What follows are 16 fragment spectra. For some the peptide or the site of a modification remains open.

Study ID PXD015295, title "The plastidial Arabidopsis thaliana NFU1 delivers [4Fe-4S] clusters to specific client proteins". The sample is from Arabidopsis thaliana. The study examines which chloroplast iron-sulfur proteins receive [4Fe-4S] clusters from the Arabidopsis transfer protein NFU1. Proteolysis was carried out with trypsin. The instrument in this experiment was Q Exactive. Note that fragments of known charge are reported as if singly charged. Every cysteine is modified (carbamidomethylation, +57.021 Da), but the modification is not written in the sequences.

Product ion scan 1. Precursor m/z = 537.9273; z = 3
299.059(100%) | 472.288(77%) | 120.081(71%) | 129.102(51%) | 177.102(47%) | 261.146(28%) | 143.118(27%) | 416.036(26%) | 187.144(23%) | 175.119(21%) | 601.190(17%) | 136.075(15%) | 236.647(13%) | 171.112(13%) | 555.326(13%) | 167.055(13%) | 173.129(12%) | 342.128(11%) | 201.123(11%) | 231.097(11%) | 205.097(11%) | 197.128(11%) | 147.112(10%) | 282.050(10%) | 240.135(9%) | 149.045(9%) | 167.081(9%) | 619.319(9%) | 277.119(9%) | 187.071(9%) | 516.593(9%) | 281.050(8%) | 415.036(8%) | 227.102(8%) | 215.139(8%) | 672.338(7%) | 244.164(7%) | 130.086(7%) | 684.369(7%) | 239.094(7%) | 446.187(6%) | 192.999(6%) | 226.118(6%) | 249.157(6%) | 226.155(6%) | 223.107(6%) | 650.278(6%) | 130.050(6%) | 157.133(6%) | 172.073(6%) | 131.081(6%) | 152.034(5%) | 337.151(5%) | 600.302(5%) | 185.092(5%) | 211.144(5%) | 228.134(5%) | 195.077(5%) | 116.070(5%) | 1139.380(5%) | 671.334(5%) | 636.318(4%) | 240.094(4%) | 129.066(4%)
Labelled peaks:
472.288  y4
120.081  F immonium
177.102  a2
175.119  y1
236.647  y4++
555.326  y5-CH4SO
205.097  b2
619.319  y5
516.593  parent-CH4SO+++
684.369  y6-CH4SO
446.187  int SDKD
650.278  b6
228.134  y4-NH3++
Suggested sequence: GFSDKDLTEM[Oxidation]PLSR
Probability correct: 0.90
Theoretical neutral mass: 1610.7610 Da

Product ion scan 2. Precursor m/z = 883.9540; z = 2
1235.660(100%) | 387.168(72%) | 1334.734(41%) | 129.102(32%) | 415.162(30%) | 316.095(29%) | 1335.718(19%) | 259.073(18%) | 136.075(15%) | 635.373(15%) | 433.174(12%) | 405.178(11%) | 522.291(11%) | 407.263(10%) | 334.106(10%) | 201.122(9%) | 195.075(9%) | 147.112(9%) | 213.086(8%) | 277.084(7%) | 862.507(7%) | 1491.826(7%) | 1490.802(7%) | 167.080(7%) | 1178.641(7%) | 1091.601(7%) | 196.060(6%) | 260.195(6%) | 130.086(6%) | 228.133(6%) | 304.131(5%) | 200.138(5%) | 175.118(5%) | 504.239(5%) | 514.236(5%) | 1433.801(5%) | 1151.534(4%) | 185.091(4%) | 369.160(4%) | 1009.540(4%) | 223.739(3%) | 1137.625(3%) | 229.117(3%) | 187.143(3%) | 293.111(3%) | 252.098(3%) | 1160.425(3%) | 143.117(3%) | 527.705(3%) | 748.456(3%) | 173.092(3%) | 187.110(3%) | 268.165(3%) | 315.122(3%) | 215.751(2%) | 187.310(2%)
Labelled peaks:
1235.660  y11
1334.734  y12
129.102  y1-H2O
415.162  b4-H2O
316.095  b3-H2O
259.073  b2-H2O
635.373  y5
433.174  b4
405.178  a4
522.291  y4
407.263  y3
334.106  b3
201.122  int LD-CO
147.112  y1
213.086  b2-CH4SO
277.084  b2
862.507  y7
1490.802  y14
1178.641  y10
1091.601  y9
260.195  y2
130.086  y1-NH3
228.133  int NI
304.131  int M[Oxidation]GV
200.138  int NI-CO
514.236  b5-H2O
1433.801  y13
229.117  int LD
748.456  y6
Suggested sequence: EM[Oxidation]GVVGSTQNILDFIK
Probability correct: 0.99
Theoretical neutral mass: 1765.8920 Da

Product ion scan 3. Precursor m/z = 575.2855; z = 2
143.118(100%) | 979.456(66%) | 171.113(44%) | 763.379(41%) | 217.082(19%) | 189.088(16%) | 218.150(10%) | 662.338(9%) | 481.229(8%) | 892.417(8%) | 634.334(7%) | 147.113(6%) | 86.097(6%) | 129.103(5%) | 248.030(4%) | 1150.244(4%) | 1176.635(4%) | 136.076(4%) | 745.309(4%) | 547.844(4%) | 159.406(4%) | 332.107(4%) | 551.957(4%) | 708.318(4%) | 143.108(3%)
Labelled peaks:
143.118  a2
979.456  y9
171.113  b2
763.379  y7
217.082  int SE
189.088  int TS
218.150  y2
662.338  y6
481.229  y9-H2O++
892.417  y8
147.113  y1
86.097  L/I immonium
129.103  y1-H2O
332.107  int SDE
Suggested sequence: AVSETSDELAK
Probability correct: 0.99
Theoretical neutral mass: 1148.5561 Da

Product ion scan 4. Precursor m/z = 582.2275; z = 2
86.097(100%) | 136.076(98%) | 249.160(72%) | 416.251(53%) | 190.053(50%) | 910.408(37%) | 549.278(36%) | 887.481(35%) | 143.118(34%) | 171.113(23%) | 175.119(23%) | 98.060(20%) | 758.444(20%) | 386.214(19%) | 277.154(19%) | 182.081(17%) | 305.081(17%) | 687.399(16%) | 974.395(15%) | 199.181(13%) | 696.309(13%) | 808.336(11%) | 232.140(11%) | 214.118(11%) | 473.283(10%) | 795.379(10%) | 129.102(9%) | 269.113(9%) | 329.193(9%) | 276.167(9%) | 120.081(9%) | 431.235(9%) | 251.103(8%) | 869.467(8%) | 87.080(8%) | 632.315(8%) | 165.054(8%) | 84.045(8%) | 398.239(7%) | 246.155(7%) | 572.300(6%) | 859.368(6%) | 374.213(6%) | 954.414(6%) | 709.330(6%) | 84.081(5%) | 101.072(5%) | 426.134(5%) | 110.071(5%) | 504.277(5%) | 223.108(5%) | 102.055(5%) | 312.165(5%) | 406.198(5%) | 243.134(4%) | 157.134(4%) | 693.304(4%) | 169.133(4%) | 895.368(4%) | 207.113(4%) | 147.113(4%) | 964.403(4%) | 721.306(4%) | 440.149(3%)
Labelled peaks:
136.076  Y immonium
190.053  b1
910.408  y8-CH4SO
549.278  y5
175.119  y1
386.214  y4
305.081  b2
974.395  y8
696.309  y6
232.140  y2
795.379  y7-CH4SO
329.193  y3
632.315  y6-CH4SO
859.368  y7
426.134  int DYM[Oxidation]
312.165  y3-NH3
440.149  a3
Suggested sequence: [Acetyl]-M[Oxidation]DYM[Oxidation]YGPGR
Probability correct: 0.99
Theoretical neutral mass: 1162.4423 Da

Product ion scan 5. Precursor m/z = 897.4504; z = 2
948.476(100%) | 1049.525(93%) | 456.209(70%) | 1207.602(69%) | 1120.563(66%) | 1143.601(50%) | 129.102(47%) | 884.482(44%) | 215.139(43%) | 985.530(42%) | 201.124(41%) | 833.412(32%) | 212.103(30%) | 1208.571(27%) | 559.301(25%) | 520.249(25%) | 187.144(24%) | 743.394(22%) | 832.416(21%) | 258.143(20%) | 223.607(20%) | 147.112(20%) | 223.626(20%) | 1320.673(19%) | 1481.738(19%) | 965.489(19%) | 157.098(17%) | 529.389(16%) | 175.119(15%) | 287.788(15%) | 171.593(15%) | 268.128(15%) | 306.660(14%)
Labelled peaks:
948.476  y8
1049.525  y9
456.209  b5-H2O
1207.602  y11
1120.563  y10
1143.601  y11-CH4SO
884.482  y8-CH4SO
985.530  y9-CH4SO
201.124  b2
833.412  y7-H2O
258.143  int SGL
1320.673  y12
175.119  y1
Suggested sequence: ISESGLSATPM[Oxidation]VLESTR
Probability correct: 0.90
Theoretical neutral mass: 1792.8877 Da

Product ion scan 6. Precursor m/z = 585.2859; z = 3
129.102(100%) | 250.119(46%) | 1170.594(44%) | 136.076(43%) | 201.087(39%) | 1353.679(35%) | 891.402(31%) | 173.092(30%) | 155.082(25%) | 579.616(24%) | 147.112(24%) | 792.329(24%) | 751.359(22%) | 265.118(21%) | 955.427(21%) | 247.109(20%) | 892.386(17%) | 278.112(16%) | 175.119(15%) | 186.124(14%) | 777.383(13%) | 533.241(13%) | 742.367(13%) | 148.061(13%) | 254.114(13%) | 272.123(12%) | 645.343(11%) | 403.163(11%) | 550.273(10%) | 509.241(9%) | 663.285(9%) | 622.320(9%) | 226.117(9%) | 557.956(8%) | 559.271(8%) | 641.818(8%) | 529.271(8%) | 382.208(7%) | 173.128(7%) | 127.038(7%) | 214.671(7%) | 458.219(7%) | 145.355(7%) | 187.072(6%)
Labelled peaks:
129.102  y1-H2O
201.087  b2
1353.679  y11
173.092  a2
147.112  y1
777.383  y13++
533.241  y4-NH3
254.114  b3-H2O
272.123  b3
641.818  y10++
Suggested sequence: EAAEAAKEFEKQM[Oxidation]QK
Probability correct: 0.90
Theoretical neutral mass: 1752.8353 Da

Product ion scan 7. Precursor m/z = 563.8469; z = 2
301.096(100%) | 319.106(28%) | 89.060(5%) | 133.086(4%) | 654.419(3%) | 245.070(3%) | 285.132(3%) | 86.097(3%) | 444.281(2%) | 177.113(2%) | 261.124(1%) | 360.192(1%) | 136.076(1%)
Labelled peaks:
654.419  y6
86.097  L/I immonium
444.281  y4
136.076  Y immonium
Suggested sequence: LPYVPLPLSK
Probability correct: 0.60

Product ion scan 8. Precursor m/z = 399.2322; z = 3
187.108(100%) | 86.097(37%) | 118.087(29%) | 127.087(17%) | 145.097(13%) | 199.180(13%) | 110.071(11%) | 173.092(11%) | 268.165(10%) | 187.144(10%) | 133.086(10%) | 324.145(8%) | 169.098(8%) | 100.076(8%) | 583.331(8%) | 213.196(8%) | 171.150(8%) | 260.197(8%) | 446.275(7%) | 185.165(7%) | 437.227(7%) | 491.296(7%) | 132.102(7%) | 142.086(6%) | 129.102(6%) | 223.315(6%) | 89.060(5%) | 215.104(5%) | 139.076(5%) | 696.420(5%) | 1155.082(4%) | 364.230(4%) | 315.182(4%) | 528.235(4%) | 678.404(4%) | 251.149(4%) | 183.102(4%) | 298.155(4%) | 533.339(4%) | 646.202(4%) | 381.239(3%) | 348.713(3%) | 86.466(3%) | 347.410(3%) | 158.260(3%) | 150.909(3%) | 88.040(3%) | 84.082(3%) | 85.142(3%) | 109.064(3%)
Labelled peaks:
187.108  a2
86.097  L/I immonium
145.097  int AT-CO
110.071  H immonium
173.092  int AT
324.145  int HW
583.331  y4
260.197  y2
446.275  y3
437.227  int LHW
491.296  y8++
132.102  y1
215.104  b2
696.420  y5
315.182  int WK
251.149  int LH
348.713  y5++
88.040  a1
84.082  K-NH3 immonium
Suggested sequence: DVATILHWKL
Probability correct: 0.99
Theoretical neutral mass: 1194.6761 Da | Organism: Arabidopsis thaliana

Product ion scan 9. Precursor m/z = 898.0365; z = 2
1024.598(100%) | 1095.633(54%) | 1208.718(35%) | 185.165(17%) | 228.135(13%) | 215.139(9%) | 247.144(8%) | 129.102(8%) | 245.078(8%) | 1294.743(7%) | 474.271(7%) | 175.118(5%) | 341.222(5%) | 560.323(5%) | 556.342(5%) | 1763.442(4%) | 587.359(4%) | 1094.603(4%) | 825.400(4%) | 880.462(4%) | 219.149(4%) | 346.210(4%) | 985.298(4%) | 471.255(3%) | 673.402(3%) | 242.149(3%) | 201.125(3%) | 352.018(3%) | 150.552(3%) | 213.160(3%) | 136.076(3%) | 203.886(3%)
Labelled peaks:
1024.598  y9
1095.633  y10
1208.718  y11
185.165  int IV-CO
228.135  int VQ
247.144  b2
474.271  b4
175.118  y1
587.359  b5
219.149  a2
346.210  b3
242.149  int QL
213.160  int IV
Suggested sequence: FVVQLLAPLGCLPIVR
Probability correct: 0.90
Theoretical neutral mass: 1794.0590 Da

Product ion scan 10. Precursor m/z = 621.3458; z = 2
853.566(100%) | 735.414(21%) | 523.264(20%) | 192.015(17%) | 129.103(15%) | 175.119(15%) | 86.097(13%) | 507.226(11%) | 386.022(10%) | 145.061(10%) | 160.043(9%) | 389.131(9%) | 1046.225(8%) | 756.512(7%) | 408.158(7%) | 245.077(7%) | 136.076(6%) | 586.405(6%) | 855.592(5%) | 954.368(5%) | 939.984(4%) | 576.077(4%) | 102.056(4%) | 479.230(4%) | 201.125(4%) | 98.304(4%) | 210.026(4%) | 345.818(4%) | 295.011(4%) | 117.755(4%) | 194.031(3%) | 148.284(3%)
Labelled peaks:
853.566  y8
175.119  y1
86.097  L/I immonium
145.061  b2
389.131  b4
756.512  y7
245.077  int ED
586.405  y5
102.056  E immonium
Suggested sequence: SGEDPGLALVKR
Probability correct: 0.90
Theoretical neutral mass: 1240.6776 Da

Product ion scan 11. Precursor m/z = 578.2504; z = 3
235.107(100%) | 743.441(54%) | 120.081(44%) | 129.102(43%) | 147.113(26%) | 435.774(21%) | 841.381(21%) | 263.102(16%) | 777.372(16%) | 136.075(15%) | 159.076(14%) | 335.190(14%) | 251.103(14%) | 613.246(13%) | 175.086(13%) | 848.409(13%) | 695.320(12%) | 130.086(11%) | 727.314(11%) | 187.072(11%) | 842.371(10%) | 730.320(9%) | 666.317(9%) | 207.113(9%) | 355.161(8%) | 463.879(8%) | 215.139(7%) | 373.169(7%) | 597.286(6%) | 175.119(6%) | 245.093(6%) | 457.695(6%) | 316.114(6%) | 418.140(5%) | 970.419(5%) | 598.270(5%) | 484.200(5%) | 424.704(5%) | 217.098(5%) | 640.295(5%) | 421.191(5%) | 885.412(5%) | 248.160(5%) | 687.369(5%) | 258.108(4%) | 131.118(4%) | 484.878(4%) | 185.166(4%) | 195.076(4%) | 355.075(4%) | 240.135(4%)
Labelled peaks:
235.107  a2
120.081  F immonium
129.102  y1-H2O
147.113  y1
841.381  y7
263.102  b2
777.372  y7-CH4SO
335.190  y3
130.086  y1-NH3
727.314  y12-NH3++
355.161  int EDK-H2O
373.169  int EDK
597.286  y5
245.093  b2-H2O
970.419  y8
598.270  y10-H2O++
217.098  y4-NH3++
421.191  y7++
248.160  y2
258.108  int QE
Suggested sequence: DFQEDKEPM[Oxidation]FDSTK
Probability correct: 0.99
Theoretical neutral mass: 1731.7298 Da

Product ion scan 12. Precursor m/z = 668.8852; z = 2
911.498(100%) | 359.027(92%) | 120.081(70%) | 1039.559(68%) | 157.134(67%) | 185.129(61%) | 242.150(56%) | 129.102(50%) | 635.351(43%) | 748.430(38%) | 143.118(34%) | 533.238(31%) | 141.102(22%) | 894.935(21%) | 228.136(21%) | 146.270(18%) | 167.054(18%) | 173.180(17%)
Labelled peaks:
911.498  y7
1039.559  y8
157.134  a2
185.129  b2
242.150  int IQ
635.351  y5
748.430  y6
Suggested sequence: AIIQYLPYVTR
Probability correct: 0.99
Theoretical neutral mass: 1335.7551 Da | Organism: Arabidopsis thaliana

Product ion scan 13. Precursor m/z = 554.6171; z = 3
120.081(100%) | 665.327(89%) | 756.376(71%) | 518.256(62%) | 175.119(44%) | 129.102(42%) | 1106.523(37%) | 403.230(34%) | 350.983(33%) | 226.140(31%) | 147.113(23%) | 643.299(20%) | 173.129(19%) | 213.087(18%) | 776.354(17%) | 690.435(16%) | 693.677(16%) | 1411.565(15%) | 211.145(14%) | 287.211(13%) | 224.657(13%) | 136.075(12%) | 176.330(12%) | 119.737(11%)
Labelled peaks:
120.081  F immonium
665.327  y5
756.376  b7
518.256  y4
175.119  y1
403.230  y3
776.354  y6-NH3
211.145  b2
Suggested sequence: IPLTESDLQFDLDR
Probability correct: 0.90
Theoretical neutral mass: 1660.8308 Da

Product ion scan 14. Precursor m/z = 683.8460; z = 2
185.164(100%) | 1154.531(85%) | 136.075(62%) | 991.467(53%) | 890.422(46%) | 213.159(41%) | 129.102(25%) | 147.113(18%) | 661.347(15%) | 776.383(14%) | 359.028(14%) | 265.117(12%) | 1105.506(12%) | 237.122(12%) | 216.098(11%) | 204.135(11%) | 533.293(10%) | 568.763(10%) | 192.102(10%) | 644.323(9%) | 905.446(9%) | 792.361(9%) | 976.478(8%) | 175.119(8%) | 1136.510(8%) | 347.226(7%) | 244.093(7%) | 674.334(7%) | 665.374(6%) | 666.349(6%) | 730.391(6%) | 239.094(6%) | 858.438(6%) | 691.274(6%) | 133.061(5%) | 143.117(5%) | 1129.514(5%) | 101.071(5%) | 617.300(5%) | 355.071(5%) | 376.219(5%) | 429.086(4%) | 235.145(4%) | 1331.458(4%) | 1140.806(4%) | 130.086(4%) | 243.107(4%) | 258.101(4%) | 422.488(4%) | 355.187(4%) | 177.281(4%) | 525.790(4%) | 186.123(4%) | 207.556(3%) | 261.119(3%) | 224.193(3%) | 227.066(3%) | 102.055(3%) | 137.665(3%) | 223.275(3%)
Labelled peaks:
185.164  a2
1154.531  y10
136.075  Y immonium
991.467  y9
890.422  y8
213.159  b2
129.102  y1-H2O
147.113  y1
661.347  y6
776.383  y7
265.117  int YT
237.122  int YT-CO
216.098  int TN
533.293  y5
568.763  y10-H2O++
644.323  y6-NH3
1136.510  y10-H2O
347.226  y3
244.093  int DQ
101.071  Q immonium
376.219  b3
130.086  y1-NH3
102.055  E immonium
Suggested sequence: LVYTNDQGETVK
Probability correct: 0.99
Theoretical neutral mass: 1365.6776 Da

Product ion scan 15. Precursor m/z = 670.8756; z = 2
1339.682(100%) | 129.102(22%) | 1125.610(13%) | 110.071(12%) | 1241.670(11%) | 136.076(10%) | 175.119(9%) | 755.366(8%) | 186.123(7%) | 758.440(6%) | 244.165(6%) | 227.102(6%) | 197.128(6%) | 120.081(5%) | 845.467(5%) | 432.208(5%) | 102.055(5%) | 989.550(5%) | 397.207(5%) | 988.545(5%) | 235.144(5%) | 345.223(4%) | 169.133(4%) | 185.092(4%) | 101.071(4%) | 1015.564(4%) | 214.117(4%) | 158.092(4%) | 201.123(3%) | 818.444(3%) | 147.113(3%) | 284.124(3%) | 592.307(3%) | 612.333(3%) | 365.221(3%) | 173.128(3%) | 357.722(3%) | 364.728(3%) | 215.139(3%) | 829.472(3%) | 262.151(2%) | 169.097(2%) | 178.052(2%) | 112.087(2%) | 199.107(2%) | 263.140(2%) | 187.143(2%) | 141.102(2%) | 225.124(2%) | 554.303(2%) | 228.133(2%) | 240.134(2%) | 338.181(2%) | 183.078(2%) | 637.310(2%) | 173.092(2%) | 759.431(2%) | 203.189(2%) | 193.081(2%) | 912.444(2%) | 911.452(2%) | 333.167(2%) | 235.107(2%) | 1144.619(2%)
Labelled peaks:
1241.670  y13
197.128  b2
845.467  y9
432.208  y5
102.055  E immonium
169.133  a2
612.333  y13-H2O++
193.081  y2
1144.619  y12
Suggested sequence: VPEGLTLAKPAASS
Probability correct: 0.90
Theoretical neutral mass: 1339.7347 Da | Organism: Arabidopsis thaliana

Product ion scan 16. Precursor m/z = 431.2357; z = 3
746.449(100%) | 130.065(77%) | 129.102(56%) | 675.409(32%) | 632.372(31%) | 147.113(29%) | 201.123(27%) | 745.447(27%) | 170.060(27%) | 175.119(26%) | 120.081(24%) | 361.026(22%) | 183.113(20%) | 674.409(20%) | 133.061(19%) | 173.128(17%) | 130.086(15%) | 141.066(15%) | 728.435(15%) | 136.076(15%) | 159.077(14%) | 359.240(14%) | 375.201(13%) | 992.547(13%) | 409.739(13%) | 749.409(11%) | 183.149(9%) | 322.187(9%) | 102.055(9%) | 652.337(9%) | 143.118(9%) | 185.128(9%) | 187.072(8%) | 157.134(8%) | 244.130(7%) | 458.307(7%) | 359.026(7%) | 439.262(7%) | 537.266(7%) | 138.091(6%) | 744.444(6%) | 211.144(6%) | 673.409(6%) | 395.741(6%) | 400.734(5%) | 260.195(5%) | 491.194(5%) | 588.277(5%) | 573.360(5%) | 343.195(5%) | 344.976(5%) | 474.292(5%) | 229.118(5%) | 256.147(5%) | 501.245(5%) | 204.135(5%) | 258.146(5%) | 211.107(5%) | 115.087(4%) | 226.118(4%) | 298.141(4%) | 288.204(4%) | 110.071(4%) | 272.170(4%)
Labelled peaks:
129.102  y1-H2O
147.113  y1
130.086  y1-NH3
159.077  a2
992.547  y9
187.072  b2
439.262  y8++
260.195  y2
Suggested sequence: ADIDKM[Oxidation]ATGLIK
Probability correct: 0.90
Theoretical neutral mass: 1290.6853 Da